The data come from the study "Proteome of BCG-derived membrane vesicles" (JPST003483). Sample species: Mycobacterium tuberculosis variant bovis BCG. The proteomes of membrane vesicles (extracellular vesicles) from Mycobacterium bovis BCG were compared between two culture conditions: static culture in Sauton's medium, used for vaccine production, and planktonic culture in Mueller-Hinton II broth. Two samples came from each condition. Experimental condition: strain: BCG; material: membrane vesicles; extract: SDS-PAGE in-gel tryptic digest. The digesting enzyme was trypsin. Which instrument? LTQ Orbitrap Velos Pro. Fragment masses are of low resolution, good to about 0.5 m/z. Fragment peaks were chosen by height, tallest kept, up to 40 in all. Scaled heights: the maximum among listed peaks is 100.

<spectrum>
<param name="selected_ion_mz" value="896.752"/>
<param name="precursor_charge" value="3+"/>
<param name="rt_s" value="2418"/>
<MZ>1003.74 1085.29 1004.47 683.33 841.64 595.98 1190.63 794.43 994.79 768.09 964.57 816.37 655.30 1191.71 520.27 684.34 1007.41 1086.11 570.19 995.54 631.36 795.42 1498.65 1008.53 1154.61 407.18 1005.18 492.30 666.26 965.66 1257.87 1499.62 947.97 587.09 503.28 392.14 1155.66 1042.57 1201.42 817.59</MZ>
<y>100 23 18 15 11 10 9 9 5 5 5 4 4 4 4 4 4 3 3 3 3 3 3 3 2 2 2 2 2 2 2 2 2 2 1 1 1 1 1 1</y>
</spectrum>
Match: YQDIYPLNFDNDPEGLYDEVLR
How sure: 90%
Elemental formula: C122H174N28O41
Monoisotopic mass: 2687.2391 Da
Share of listed intensity explained: 80%
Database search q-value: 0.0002
Protein: Alpha-1,4-glucan:maltose-1-phosphate maltosyltransferase (glgE, P9WQ17)
Measured neutral mass: 2687.234 Da
Residues the ladder does not order: Y1-D3, P6-N8, D10-D12, P13-E14, G15-L16, D18-R22
Annotation: 631.36 = y(5), 794.43 = y(6) +Y, 964.57 = y(8) +GL, 1190.63 = y(10) +PE, 595.98 = y(10)++, 768.09 = y(13)++ +DND, 841.64 = y(14)++ +F, 1003.74 = y(17)++ +PLN, 1085.29 = y(18)++ +Y, 407.18 = b(3) +YQD, 520.27 = b(4) +I, 683.33 = b(5) +Y, 1007.41 = b(8) +PLN, 1154.61 = b(9) +F, 1498.65 = b(12) +DND, 655.30 = a(5), 684.34 = b(5) iso1, 795.42 = y(6) iso1, 965.66 = y(8) iso1, 1008.53 = b(8) iso1, 1155.66 = b(9) iso1, 1191.71 = y(10) iso1, 1499.62 = b(12) iso1